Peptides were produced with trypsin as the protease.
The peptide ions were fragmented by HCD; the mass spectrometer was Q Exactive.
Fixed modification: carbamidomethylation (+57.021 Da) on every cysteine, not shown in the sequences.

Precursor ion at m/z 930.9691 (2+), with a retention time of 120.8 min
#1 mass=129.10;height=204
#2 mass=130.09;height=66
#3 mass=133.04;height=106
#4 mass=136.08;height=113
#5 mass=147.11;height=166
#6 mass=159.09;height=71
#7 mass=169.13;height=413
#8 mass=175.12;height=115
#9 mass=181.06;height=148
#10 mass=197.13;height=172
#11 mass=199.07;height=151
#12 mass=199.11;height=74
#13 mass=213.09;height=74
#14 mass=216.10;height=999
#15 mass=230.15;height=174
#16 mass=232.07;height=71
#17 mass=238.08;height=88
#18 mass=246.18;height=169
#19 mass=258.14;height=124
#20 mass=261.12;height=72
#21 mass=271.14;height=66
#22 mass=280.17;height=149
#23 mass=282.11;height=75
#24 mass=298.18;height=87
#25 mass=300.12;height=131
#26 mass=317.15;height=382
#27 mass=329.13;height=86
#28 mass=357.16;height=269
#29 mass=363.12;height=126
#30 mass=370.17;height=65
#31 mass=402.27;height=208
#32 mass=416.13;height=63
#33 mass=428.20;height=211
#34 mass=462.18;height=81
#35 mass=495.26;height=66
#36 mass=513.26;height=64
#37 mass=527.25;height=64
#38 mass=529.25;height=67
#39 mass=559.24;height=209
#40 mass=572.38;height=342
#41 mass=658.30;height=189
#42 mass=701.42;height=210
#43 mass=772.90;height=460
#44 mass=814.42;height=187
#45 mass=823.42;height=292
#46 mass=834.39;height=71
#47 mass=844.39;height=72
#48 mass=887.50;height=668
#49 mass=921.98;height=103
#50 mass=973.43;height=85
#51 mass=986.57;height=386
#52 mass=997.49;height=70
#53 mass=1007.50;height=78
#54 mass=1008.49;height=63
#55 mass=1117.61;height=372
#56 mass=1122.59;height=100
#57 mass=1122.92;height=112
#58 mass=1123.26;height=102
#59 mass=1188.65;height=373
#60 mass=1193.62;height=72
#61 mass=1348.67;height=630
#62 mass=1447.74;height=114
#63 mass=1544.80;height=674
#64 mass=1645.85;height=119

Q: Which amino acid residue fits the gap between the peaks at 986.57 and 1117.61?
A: Gap: 131.04 | Match: methionine (M) | Residue mass: 131.04

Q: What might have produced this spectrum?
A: SQTPVCAMVWEGLGVVK (prob. 0.99)

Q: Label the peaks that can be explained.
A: 129.10 [y1-H2O] | 130.09 [y1-NH3] | 133.04 [Imm-C(cam)] | 147.11 [y1] | 159.09 [Imm-W] | 169.13 [int. PV-CO] | 197.13 [int. PV] | 199.07 [b2-NH3] | 199.11 [int. TP] | 216.10 [b2] | 232.07 [int. CA] | 246.18 [y2] | 280.17 [int. TPV-H2O] | 298.18 [int. TPV] | 300.12 [b3-NH3] | 317.15 [b3] | 357.16 [int. PVC] | 363.12 [int. CAM] | 402.27 [y4] | 428.20 [int. PVCA] | 462.18 [int. VCAM] | 495.26 [b5-H2O] | 513.26 [b5] | 559.24 [int. PVCAM] | 572.38 [y6] | 658.30 [int. PVCAMV] | 701.42 [y7] | 772.90 [y14^2] | 814.42 [y15-H2O^2] | 823.42 [y15^2] | 887.50 [y8] | 986.57 [y9] | 1117.61 [y10] | 1188.65 [y11] | 1348.67 [y12] | 1447.74 [y13] | 1544.80 [y14] | 1645.85 [y15]